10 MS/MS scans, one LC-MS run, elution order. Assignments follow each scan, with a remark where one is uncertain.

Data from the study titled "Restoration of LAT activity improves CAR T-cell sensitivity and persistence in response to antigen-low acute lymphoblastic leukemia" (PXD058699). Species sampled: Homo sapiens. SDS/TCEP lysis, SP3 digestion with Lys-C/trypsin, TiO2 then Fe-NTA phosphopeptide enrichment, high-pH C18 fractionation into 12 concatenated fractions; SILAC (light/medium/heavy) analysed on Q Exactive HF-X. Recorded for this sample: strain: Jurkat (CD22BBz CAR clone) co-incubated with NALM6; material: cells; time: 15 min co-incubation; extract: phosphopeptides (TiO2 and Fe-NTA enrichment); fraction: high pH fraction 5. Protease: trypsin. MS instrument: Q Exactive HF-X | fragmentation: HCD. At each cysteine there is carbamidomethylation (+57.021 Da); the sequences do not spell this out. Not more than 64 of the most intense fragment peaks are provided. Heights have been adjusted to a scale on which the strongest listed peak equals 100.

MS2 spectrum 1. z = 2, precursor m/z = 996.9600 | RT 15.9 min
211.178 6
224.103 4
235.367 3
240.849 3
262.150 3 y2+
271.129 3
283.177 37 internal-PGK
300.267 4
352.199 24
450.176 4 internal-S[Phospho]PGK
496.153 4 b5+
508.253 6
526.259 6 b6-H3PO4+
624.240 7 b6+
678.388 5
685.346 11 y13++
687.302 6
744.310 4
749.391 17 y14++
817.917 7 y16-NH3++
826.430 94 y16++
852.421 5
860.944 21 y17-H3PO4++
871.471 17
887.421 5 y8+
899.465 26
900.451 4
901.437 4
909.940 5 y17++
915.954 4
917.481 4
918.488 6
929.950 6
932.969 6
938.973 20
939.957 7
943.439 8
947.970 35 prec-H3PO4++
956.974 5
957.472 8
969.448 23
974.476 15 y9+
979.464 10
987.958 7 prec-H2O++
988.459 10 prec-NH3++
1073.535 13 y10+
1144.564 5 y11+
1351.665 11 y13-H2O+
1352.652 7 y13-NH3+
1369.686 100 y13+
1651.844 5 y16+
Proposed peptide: SSS[Phospho]PGKPQAVSSLNSSHSR
Assignment confidence: 98%
Formula: C77H130N27O33P | Explained intensity: 65% | Bond coverage: 9 of 18 | Organism: Homo sapiens

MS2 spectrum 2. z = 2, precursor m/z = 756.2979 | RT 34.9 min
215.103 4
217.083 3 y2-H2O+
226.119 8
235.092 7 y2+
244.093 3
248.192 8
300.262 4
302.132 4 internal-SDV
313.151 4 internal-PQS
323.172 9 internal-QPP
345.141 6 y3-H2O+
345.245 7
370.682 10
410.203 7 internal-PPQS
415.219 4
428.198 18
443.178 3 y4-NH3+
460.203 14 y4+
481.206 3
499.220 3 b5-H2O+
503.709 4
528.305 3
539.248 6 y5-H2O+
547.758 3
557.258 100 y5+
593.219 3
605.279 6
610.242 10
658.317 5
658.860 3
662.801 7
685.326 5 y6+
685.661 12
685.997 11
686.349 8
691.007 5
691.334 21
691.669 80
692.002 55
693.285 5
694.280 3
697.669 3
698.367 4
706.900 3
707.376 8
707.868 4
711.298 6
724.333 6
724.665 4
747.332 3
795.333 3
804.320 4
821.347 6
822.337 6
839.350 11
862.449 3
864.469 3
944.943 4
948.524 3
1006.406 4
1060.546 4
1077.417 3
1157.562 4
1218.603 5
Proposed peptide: TSDVNET[Phospho]QPPQSE
Assignment confidence: 75%
Could also be: TS[Phospho]DVNETQPPQSE (prob. 10%)
The peaks do not settle the modification site.
Organism: Homo sapiens

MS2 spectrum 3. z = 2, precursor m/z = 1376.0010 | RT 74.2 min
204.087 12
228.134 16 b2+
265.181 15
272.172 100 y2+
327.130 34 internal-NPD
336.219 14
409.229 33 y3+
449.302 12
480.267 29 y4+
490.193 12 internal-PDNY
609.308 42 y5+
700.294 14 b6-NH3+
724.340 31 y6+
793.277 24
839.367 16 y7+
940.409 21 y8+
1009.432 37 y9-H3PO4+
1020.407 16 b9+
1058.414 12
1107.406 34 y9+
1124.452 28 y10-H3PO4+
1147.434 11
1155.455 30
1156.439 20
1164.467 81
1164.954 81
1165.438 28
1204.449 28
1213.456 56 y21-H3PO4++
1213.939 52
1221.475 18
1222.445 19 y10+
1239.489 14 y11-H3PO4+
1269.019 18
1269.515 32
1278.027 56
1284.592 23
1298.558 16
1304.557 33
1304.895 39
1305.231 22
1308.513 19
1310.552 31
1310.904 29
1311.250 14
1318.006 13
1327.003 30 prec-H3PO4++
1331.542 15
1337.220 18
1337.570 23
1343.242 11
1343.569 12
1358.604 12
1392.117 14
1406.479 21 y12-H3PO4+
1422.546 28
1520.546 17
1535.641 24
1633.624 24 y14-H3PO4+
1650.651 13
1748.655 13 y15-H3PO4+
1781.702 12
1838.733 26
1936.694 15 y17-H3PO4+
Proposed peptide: INPDNYGMDLNS[Phospho]DDS[Phospho]TDDEAHPR
Assignment confidence: 90%
Could also be: INPDNYGMDLNS[Phospho]DDST[Phospho]DDEAHPR (prob. 10%)
The peaks do not settle the modification site.
Formula: C104H157N31O51P2S | Explained intensity: 39% | Bond coverage: 11 of 22 | Organism: Homo sapiens

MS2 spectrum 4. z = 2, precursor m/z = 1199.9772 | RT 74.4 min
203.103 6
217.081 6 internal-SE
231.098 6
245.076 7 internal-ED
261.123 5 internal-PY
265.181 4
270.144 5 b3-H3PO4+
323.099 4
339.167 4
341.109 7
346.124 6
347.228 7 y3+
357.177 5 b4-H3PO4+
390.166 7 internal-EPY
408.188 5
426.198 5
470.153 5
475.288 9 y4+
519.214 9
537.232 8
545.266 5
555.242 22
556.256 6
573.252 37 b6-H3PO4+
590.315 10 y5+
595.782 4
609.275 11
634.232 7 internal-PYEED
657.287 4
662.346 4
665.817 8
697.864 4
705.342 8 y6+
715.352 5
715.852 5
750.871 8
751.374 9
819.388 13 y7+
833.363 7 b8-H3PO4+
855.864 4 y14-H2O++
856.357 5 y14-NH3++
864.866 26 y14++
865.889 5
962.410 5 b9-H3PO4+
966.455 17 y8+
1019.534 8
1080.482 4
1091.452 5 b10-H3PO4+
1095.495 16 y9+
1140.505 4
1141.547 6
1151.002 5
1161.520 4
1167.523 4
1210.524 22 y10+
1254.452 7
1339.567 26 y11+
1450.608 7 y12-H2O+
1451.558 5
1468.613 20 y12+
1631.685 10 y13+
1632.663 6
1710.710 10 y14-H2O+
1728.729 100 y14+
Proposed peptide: LSS[Phospho]SSEPYEEDEFNDDQSIK
Assignment confidence: 35%
Could also be: LS[Phospho]SSSEPYEEDEFNDDQSIK (prob. 30%); LSSS[Phospho]SEPYEEDEFNDDQSIK (prob. 25%); LSSSS[Phospho]EPYEEDEFNDDQSIK (prob. 10%)
The peaks do not settle the modification site.
Organism: Homo sapiens

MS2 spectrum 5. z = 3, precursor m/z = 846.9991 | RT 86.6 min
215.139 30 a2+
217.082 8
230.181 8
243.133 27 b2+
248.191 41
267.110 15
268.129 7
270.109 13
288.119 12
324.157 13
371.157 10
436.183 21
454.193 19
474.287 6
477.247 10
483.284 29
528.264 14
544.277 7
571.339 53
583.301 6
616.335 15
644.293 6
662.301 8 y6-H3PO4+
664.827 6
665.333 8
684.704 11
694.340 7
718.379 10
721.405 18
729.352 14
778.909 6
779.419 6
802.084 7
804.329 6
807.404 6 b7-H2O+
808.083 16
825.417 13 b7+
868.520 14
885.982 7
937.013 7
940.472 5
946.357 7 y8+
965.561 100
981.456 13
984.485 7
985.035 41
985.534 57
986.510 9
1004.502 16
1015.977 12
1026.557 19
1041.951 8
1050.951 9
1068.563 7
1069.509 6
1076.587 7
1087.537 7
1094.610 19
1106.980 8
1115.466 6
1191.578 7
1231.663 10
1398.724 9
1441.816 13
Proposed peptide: IEFQVHALEDES[Phospho]DGETS[Phospho]DTEK
Assignment confidence: 35%
Could also be: IEFQVHALEDES[Phospho]DGET[Phospho]SDTEK (prob. 15%); IEFQVHALEDES[Phospho]DGETSDT[Phospho]EK (prob. 10%)
The peaks do not settle the modification site.

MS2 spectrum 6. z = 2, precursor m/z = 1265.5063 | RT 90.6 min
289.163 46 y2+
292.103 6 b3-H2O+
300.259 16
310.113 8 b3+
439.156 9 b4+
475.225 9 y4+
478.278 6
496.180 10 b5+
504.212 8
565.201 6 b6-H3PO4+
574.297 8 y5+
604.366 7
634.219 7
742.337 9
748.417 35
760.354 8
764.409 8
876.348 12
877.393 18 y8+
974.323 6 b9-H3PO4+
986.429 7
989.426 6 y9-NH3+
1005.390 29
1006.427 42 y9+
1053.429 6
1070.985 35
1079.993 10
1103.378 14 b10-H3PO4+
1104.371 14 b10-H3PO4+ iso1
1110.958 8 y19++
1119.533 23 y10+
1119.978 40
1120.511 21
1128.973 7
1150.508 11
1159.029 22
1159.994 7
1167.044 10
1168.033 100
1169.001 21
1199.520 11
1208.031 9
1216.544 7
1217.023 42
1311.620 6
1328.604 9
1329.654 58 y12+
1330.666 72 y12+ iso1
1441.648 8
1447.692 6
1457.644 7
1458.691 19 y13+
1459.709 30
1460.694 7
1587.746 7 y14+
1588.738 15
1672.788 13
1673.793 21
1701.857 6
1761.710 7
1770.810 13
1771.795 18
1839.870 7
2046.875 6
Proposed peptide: GHDEGS[Phospho]S[Phospho]LEEPLIESSEVADNR
Assignment confidence: 99%
Formula: C96H154N28O48P2 | Explained intensity: 36% | Bond coverage: 12 of 21 | Organism: Homo sapiens

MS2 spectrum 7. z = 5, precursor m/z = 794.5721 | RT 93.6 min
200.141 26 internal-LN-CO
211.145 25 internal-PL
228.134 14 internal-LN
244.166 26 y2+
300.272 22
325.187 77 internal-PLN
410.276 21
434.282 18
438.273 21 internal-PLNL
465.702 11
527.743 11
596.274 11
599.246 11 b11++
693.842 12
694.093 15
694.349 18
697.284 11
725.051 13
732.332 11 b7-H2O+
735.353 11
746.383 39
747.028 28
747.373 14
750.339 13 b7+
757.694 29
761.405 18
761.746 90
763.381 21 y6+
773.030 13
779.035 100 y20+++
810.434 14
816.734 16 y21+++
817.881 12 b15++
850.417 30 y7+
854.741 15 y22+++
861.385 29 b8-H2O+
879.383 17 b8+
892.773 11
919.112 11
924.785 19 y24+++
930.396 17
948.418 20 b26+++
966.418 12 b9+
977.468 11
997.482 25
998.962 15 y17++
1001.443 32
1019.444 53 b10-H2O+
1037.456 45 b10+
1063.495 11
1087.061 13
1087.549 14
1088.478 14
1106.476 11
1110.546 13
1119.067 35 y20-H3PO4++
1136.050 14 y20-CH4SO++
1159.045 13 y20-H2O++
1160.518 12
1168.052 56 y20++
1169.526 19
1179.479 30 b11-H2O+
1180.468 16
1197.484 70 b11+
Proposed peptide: EGPTDHLESACPLNLPLQNNHTAADM[Oxidation]YLSPVRS[Phospho]PK
Assignment confidence: 80%
Could also be: EGPTDHLESACPLNLPLQNNHTAADM[Oxidation]YLS[Phospho]PVRSPK (prob. 5%)
The peaks do not settle the modification site.
Organism: Homo sapiens

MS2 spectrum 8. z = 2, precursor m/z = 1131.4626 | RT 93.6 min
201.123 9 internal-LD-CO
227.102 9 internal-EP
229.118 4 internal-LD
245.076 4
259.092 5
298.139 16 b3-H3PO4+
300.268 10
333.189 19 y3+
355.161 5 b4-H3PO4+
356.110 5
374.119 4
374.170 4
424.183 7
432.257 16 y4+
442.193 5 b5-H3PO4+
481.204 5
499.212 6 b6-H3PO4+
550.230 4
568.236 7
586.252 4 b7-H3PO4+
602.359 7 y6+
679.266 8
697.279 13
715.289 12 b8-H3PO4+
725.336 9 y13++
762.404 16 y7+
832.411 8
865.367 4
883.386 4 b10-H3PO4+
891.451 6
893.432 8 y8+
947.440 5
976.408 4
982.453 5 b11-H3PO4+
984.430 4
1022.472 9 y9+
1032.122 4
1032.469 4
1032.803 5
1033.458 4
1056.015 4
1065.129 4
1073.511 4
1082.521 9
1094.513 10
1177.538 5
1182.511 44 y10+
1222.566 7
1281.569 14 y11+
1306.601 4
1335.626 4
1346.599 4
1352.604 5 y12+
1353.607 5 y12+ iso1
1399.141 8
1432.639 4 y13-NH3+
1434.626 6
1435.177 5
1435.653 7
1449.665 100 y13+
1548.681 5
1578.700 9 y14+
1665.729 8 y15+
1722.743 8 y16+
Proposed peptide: S[Phospho]LDGSGSEPAVCEMCGIVGTR
Assignment confidence: 70%
Could also be: SLDGS[Phospho]GSEPAVCEMCGIVGTR (prob. 30%)
The peaks do not settle the modification site.
Organism: Homo sapiens

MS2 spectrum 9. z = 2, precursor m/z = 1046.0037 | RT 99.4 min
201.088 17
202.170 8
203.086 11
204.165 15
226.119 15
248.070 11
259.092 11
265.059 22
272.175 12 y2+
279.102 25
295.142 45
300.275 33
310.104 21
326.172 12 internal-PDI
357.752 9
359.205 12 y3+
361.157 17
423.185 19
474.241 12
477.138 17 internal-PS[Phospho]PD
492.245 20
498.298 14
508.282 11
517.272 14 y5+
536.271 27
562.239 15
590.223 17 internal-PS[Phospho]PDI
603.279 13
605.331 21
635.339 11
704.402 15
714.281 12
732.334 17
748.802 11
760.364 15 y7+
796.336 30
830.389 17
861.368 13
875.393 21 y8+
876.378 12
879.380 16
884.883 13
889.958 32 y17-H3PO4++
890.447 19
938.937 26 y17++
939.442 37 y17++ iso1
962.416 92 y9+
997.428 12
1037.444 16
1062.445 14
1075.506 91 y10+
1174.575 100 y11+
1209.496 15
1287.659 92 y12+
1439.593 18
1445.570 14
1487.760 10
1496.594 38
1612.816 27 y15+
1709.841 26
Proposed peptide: LTPS[Phospho]PDIIVLSDNEASSPR
Assignment confidence: 95%
Formula: C86H144N23O35P | Explained intensity: 45% | Bond coverage: 11 of 18 | Organism: Homo sapiens

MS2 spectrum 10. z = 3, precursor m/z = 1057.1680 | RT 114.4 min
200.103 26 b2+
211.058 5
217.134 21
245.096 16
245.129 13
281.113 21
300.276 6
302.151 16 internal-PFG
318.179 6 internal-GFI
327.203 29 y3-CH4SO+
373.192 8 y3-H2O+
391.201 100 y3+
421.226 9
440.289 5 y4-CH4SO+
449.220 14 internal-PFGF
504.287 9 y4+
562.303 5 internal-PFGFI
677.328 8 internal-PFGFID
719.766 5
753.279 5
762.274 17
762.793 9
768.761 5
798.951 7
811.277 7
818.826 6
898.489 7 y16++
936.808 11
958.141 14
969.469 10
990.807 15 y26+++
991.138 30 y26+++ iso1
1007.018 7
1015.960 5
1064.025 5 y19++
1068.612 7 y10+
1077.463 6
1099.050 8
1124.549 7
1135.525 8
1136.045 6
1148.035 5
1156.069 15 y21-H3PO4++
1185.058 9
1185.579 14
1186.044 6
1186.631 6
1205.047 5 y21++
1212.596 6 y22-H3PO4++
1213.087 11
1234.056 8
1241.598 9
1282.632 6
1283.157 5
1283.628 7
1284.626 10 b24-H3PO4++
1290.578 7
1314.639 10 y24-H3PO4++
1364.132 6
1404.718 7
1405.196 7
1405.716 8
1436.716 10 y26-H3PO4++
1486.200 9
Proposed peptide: AQPFGFIDS[Phospho]DTDAEEERIPATPVVIPM[Oxidation]K
Assignment confidence: 80%
Could also be: AQPFGFIDSDT[Phospho]DAEEERIPATPVVIPM[Oxidation]K (prob. 10%)
The peaks do not settle the modification site.
Organism: Homo sapiens